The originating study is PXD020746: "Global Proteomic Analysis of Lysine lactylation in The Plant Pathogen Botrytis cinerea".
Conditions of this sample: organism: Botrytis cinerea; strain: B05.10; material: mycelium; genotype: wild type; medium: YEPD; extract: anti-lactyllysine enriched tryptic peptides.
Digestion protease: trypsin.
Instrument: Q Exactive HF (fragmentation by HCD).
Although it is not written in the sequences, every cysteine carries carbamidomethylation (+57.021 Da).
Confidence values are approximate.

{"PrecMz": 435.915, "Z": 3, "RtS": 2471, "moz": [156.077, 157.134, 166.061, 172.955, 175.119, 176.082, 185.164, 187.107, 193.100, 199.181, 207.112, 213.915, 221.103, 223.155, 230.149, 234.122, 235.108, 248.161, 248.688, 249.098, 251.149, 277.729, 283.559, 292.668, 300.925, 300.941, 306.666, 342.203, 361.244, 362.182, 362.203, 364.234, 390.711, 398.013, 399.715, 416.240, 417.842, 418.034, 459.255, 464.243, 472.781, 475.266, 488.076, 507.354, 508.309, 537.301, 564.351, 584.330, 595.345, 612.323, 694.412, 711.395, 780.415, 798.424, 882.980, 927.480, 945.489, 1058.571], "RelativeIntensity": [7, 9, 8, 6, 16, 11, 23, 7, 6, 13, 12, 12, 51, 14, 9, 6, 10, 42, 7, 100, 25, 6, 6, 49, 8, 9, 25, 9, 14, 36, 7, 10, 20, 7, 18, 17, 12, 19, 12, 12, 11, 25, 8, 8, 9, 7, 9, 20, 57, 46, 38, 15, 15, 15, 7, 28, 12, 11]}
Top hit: [Gln->pyro-Glu]-QHILHVSFLTK, very high, 99%
Elemental formula: C62H96N16O15
Calculated monoisotopic mass: 1304.7241 Da
Backbone bonds with an ion: 8 of 10
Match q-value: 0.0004
Neutral mass: 1304.723 Da
Stretches of unproven order: Q1-H2, T10-K11
Fragment annotation:
187.107	int. VS
207.112	int. SF-CO
221.103	a2
223.155	int. HI-CO
230.149	y2-H2O
235.108	int. SF
248.161	y2
249.098	b2
251.149	int. HI
306.666	b5 2+
361.244	y3
362.182	b3
364.234	int. HIL
390.711	b7-H2O 2+
399.715	b7 2+
416.240	y7 2+
464.243	b8-H2O 2+
472.781	y8 2+
475.266	b4
508.309	y4
584.330	a5
595.345	y5
612.323	b5
694.412	y6
711.395	b6
780.415	b7-H2O
798.424	b7
927.480	b8-H2O
945.489	b8
1058.571	b9